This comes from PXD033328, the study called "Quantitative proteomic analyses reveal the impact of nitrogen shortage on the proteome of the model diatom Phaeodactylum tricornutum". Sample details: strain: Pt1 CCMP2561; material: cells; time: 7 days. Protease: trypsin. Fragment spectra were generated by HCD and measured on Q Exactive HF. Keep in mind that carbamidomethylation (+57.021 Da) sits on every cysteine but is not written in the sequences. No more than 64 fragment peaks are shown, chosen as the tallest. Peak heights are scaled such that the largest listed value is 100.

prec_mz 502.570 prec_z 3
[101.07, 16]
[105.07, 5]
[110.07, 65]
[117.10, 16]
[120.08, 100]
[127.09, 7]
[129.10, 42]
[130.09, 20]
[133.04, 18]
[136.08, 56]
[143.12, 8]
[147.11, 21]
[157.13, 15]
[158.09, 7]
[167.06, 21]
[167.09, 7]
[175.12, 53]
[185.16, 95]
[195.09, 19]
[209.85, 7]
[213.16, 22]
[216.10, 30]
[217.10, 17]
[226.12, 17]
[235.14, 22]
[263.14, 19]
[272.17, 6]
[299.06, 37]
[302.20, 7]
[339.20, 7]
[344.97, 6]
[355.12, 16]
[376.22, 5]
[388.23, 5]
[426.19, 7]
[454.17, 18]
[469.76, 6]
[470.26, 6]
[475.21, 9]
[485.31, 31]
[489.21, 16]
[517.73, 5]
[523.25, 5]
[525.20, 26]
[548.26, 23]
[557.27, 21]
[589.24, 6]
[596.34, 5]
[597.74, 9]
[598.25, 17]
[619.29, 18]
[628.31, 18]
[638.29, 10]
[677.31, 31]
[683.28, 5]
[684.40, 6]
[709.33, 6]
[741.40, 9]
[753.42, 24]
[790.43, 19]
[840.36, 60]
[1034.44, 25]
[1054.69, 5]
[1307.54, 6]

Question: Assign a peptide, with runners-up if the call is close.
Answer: {"VIVCGHYECGGVR": "very strong"}

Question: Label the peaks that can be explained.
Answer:
175.12 y1
388.23 y4
548.26 y5
677.31 y6
840.36 y7
489.21 y8++
1034.44 y9
517.73 y9++
597.74 y10++
213.16 b2
158.09 y1-NH3
185.16 a2
355.12 internal CGH
110.07 immonium H
133.04 immonium C(cam)
136.08 immonium Y